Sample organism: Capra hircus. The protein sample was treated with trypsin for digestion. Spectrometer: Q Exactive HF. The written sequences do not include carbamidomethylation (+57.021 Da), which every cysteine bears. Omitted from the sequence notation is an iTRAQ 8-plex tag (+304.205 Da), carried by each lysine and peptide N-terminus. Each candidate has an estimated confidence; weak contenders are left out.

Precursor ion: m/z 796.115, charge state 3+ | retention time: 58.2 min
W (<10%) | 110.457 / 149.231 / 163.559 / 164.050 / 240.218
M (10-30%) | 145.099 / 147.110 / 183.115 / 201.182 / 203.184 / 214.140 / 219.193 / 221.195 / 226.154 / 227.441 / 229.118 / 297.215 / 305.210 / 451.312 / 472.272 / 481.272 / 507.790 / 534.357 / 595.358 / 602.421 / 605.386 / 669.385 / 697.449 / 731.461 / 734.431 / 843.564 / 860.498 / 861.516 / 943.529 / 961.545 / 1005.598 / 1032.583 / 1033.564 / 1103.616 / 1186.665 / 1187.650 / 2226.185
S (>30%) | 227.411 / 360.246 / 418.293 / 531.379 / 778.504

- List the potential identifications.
  LLAEETAATISAIEAM(+15.99)K - 99%

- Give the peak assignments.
  305.210: intact tag | 418.293: b1 | 451.312: y1 | 531.379: b2 | 602.421: b3 | 605.386: y3-CH4SO | 669.385: y3 | 731.461: b4 | 734.431: y4-CH4SO | 860.498: b5 | 943.529: b6-H2O | 961.545: b6 | 1032.583: b7 | 1103.616: b8 | 1186.665: b9-H2O